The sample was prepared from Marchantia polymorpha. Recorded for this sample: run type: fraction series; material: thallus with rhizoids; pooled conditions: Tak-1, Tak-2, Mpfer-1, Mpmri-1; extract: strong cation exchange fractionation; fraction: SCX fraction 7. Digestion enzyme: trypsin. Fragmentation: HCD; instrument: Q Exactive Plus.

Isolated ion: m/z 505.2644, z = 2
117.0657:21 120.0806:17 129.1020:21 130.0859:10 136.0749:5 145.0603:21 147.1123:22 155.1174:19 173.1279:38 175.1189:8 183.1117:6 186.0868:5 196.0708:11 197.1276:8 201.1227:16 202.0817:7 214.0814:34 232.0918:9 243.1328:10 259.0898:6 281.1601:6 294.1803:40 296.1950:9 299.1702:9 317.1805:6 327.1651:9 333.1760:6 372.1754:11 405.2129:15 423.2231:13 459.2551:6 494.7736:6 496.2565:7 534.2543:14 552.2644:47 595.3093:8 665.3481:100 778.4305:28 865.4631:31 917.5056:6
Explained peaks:
m/z 147.1123: y1 +K
m/z 294.1803: y2 +F
m/z 423.2231: y3 +E
m/z 552.2644: y4 +E
m/z 665.3481: y5 +L
m/z 333.1760: y5 2+
m/z 778.4305: y6 +L
m/z 865.4631: y7 +S
m/z 145.0603: b2 +GS
m/z 232.0918: b3 +S
m/z 129.1020: y1-H2O
m/z 130.0859: y1-NH3
m/z 405.2129: y3-H2O
m/z 534.2543: y4-H2O
m/z 214.0814: b3-H2O
m/z 327.1651: b4-H2O
m/z 117.0657: a2
m/z 496.2565: p-H2O 2+
m/z 173.1279: int(SL-CO)
m/z 183.1117: int(SL-H2O)
m/z 201.1227: int(SL)
m/z 243.1328: int(LE)
m/z 259.0898: int(EE)
m/z 372.1754: int(LEE)
m/z 120.0806: immonium F
Likeliest peptide: GSSLLEEFK (very strong, 99%)
Molecular formula: C45H72N10O16
Theoretical neutral mass: 1008.5128 Da
Mass error: +1.5 ppm
Matched intensity: 82%
Bonds covered: 7 of 8
Stretches of unproven order: G1-S2